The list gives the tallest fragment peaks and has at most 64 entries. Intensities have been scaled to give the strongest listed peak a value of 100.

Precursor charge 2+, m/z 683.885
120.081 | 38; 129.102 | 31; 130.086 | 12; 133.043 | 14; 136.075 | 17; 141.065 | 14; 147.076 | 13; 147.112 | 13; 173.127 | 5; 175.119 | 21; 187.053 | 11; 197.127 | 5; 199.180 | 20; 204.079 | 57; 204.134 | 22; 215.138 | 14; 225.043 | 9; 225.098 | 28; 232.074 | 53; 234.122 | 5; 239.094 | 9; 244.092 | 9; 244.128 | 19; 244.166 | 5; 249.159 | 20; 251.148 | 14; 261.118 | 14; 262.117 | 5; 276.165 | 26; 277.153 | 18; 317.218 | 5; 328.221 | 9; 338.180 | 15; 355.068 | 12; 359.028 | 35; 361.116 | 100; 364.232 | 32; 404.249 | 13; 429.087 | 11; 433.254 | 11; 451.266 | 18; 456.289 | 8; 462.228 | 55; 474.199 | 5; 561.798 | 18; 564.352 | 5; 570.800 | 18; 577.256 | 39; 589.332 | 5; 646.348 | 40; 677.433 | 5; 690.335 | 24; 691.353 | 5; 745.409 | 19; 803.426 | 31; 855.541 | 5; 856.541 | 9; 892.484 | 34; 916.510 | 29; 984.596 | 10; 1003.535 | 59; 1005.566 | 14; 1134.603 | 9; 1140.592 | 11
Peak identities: y1+ 175.12 | a2+ 199.18 | y2+ 276.17 | internal LHS 338.18 | b3+ 364.23 | b4-H2O+ 433.25 | b4+ 451.27 | y4+ 462.23 | y10-H2O++ 561.80 | b5+ 564.35 | y10++ 570.80 | y5+ 577.26 | b6+ 677.43 | y6+ 690.34 | y7+ 803.43 | y8+ 916.51 | y9+ 1003.54 | y10+ 1140.59
Candidate sequences: {"ILHSILLN[Deamidated]GETR": 0.99}
Formula: C60H103N17O19 | Monoisotopic mass: 1365.7616 Da | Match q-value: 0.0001 | Measured neutral mass: 1365.755 Da

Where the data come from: The analysed material came from Mus musculus. Recorded for this sample: material: male germ cells; fraction: fraction 3. Proteolysis: trypsin. Setup: Q Exactive HF, HCD.